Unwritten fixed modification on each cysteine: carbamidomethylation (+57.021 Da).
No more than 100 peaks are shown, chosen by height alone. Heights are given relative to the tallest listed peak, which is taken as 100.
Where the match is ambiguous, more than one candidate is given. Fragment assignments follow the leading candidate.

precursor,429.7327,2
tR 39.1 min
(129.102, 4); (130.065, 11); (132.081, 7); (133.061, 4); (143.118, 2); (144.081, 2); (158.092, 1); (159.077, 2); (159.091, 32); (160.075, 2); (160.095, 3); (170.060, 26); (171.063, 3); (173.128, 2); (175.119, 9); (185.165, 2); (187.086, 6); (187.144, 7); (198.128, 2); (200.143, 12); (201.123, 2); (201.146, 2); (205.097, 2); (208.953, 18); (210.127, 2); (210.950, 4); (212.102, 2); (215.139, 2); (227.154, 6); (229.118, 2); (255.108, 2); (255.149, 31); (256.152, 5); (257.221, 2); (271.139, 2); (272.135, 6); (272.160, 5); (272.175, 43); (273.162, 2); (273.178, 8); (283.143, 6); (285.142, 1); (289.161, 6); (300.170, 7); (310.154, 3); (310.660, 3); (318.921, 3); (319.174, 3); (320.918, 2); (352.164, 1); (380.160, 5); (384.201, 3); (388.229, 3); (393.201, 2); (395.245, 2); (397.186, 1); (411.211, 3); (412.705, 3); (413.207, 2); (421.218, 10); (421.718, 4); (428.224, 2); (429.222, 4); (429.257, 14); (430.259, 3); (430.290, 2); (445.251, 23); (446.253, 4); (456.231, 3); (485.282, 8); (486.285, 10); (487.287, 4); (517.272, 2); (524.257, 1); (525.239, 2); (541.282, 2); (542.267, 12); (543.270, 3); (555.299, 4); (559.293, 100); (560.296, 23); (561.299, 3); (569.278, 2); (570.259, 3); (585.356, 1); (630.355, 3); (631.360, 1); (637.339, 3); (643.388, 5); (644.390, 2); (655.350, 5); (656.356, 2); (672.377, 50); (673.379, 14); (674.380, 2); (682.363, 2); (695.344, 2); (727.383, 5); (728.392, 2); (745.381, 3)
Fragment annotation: 158.092 is y1-NH3, 159.091 is imm(W), 160.095 is imm(W) isotope, 175.119 is y1, 271.139 is NGV internal, 272.135 is y2-NH3, 272.175 is a2, 273.178 is a2 isotope, 289.161 is y2, 300.170 is b2, 388.229 is y3, 397.186 is b3-NH3, 421.218 is prec-NH3 2+, 421.718 is prec-NH3 2+ isotope, 445.251 is y4, 446.253 is y4 isotope, 542.267 is y5-NH3, 543.270 is y5-NH3 isotope, 559.293 is y5, 560.296 is y5 isotope, 561.299 is y5 2nd isotope, 655.350 is y6-NH3, 656.356 is y6-NH3 isotope, 672.377 is y6, 673.379 is y6 isotope, 674.380 is y6 2nd isotope
Interpretation: WLNGVNR
How sure: confident, 99%
Alternative assignments: n/a
Molecular formula: C38H59N13O10; Error: +0.1 ppm; Share of listed intensity explained: 54%; Neutral mass: 857.451 Da; Residues the ladder does not order: none

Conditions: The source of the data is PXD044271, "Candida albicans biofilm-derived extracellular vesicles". The biological source of the sample is Candida albicans. Enzymatic digestion was performed using trypsin. These spectra were measured on Q Exactive HF.